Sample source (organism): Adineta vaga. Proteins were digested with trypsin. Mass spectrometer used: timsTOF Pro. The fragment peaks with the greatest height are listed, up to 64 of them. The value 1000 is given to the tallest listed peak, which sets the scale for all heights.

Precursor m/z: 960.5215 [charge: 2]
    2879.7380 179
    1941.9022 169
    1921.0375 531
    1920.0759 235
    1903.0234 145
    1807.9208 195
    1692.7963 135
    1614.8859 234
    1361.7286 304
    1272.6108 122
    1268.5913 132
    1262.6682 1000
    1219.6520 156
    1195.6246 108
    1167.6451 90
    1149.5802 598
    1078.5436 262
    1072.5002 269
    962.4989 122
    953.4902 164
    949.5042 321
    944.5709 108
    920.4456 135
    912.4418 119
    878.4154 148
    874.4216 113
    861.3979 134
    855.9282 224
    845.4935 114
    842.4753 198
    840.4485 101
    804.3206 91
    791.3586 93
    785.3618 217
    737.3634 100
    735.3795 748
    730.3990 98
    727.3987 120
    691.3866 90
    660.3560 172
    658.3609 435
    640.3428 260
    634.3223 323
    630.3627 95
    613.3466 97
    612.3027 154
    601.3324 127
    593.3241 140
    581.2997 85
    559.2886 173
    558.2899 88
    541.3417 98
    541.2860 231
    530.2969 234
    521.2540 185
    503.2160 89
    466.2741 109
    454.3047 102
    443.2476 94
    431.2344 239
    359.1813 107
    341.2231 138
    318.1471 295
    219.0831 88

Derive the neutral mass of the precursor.
Computed: 1919.028 Da. Method: (m/z − 1.00728) × 2.

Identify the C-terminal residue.
That is lysine (K).

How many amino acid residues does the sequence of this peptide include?
The peptide has 17 residues.

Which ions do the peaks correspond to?
634.3223	y5
735.3795	y6 +T
949.5042	y8 +TL
1078.5436	y9 +E
1149.5802	y10 +A
1262.6682	y11 +L
1361.7286	y12 +V
219.0831	b2 +SM
318.1471	b3 +V
431.2344	b4 +L
559.2886	b5 +Q
658.3609	b6 +V
842.4753	b8 +LA
541.2860	b5-H2O
640.3428	b6-H2O
1167.6451	b11-H2O
630.3627	a6
454.3047	int LQVL

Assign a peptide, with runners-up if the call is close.
SMVLQVLAETLTLMNEK
How sure: almost certain
Runners-up: none close

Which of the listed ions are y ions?
y5, y6, y8, y9, y10, y11 and y12.

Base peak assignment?
m/z 1262.6682 corresponds to y11, i.e. the last 11 residues (LAETLTLMNEK), charge 1+.